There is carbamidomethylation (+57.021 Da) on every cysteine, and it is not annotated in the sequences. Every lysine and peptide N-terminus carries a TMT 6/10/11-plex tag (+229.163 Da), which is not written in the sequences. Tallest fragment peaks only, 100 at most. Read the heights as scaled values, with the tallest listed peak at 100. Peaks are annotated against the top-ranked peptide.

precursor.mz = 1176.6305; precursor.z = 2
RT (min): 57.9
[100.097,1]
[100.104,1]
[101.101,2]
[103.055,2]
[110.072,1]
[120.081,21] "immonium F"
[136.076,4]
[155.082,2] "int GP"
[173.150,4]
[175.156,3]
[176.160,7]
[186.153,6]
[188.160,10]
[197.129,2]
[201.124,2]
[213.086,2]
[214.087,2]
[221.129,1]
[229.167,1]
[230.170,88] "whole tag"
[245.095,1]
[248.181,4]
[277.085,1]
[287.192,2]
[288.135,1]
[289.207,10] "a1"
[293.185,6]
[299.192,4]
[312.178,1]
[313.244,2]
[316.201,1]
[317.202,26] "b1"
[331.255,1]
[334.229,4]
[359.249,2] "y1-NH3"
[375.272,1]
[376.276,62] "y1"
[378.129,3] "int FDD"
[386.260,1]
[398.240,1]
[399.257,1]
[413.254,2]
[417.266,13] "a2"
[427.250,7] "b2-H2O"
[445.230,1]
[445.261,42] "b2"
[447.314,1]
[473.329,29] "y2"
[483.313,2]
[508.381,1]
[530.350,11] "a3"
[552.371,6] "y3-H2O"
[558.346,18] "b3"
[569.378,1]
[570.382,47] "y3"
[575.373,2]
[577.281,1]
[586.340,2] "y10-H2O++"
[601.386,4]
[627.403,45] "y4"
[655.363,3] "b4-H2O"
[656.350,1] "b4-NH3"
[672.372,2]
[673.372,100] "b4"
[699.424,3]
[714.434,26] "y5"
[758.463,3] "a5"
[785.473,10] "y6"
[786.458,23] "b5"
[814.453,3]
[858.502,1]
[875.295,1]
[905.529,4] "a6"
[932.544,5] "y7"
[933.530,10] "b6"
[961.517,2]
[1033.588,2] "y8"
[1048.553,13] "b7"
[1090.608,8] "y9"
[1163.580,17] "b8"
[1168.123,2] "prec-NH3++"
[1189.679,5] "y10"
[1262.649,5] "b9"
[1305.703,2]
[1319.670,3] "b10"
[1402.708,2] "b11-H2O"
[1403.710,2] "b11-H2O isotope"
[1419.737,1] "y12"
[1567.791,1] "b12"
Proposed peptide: SQLDLFDDVGTFASGPPK 99%
Modifications: only the fixed ones; Error: +2.1 ppm; Intensity explained: 85%; Bond coverage: 17 of 17; Observed mass: 2351.246 Da

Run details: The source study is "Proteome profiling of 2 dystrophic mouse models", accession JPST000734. Taxonomy: Mus musculus. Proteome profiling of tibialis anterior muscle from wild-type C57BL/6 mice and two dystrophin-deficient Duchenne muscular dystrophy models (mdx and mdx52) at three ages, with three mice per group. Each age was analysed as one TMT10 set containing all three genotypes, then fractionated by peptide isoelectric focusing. Recorded for this sample: strain: C57BL/6 background; material: tibialis anterior muscle; health: mixed: healthy and Duchenne muscular dystrophy models; time: 80 weeks of age; multiplexed genotypes: wild type, mdx, mdx52 (3 mice each); fraction: IEF fraction 15. The peptides come from proteins digested with trypsin. MS2 spectra: HCD, acquired on Q Exactive.